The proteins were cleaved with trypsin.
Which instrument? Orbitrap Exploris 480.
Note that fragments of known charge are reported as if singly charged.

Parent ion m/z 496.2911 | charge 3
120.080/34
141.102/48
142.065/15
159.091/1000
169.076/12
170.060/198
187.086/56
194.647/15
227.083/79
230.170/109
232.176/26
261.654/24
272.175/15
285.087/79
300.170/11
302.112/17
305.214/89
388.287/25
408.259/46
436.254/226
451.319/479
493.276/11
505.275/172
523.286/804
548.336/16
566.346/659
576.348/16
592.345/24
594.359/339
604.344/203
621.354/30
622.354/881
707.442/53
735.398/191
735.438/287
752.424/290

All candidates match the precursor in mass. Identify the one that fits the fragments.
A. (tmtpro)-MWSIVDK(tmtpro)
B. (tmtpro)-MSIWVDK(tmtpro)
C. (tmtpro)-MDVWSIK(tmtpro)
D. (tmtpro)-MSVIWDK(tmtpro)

D
Tally of matched b and y ions: 3 for A, 4 for B, 2 for C and 7 for D.

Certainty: 99%
Peaks accounted for:
* 159.091 = imm W
* 272.175 = internal-IW-CO
* 300.170 = internal-IW
* 302.112 = internal-WD
* 305.214 = whole tag
* 408.259 = a1+
* 436.254 = b1+
* 451.319 = y1+
* 505.275 = b2-H2O+
* 523.286 = b2+
* 548.336 = y2-H2O+
* 566.346 = y2+
* 594.359 = a3+
* 604.344 = b3-H2O+
* 622.354 = b3+
* 707.442 = a4+
* 735.398 = y3-NH3+
* 735.438 = b4+
* 752.424 = y3+